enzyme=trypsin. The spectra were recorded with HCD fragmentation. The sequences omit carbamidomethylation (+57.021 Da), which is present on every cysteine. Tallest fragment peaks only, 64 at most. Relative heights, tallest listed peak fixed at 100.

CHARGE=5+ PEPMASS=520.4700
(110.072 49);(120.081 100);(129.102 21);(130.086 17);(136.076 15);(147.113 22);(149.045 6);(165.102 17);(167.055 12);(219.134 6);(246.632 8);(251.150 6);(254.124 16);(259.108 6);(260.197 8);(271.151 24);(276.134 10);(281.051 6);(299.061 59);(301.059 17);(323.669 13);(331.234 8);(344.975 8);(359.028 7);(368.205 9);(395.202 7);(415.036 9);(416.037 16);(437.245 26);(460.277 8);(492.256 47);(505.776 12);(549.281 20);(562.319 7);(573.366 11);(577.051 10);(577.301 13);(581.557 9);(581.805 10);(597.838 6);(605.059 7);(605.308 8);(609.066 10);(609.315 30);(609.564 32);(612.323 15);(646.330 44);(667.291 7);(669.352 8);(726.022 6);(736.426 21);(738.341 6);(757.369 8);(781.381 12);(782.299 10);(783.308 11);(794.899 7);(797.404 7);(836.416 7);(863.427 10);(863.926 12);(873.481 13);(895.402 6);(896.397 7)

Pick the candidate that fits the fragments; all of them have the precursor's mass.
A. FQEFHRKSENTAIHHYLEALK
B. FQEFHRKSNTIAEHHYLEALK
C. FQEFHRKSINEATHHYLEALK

The answer is FQEFHRKSENTAIHHYLEALK, option A. b and y ion matches: 14 for A, 12 for B and 12 for C.

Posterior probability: 0.99
What each peak is: y1+ (147.113), y2+ (260.197), y3+ (331.234), y4+ (460.277), y5+ (573.366), y6+ (736.426), y7+ (873.481), y7++ (437.245), y8++ (505.776), y9++ (562.319), y10++ (597.838), b2+ (276.134), b13++ (794.899), b14++ (863.427), y1-H2O+ (129.102), y1-NH3+ (130.086), b2-NH3+ (259.108), immonium H (110.072), immonium F (120.081), immonium Y (136.076), b14++ isotope (863.926)